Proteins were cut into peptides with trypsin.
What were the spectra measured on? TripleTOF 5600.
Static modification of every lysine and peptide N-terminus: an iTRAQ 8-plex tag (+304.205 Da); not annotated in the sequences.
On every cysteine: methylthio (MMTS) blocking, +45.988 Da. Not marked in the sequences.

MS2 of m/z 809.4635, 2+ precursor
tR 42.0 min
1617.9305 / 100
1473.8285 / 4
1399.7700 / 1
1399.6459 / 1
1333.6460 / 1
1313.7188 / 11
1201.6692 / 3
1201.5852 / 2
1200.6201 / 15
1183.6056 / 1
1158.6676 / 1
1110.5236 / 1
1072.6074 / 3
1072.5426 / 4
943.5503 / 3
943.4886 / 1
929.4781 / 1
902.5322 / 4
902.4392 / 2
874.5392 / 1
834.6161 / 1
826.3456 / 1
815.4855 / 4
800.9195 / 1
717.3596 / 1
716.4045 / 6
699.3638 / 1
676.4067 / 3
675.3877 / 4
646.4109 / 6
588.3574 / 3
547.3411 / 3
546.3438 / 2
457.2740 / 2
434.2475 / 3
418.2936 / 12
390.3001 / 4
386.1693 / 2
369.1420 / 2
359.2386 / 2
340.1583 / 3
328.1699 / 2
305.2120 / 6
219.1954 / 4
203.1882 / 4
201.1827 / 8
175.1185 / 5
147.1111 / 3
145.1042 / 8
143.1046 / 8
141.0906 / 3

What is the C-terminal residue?
R, that is, arginine.

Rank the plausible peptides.
IQEQVQQTLAR
Confidence: firm

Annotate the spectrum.
175.1185: y1, 305.2120: intact tag, 359.2386: y3, 386.1693: QEQ internal, 390.3001: a1, 418.2936: b1, 588.3574: y5, 675.3877: b3, 716.4045: y6, 815.4855: y7, 902.5322: b5, 943.5503: y8, 1183.6056: y10-NH3, 1200.6201: y10, 1617.9305: precursor

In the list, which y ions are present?
y1, y3, y5, y6, y7, y8 and y10.

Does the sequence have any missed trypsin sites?
Count: 0.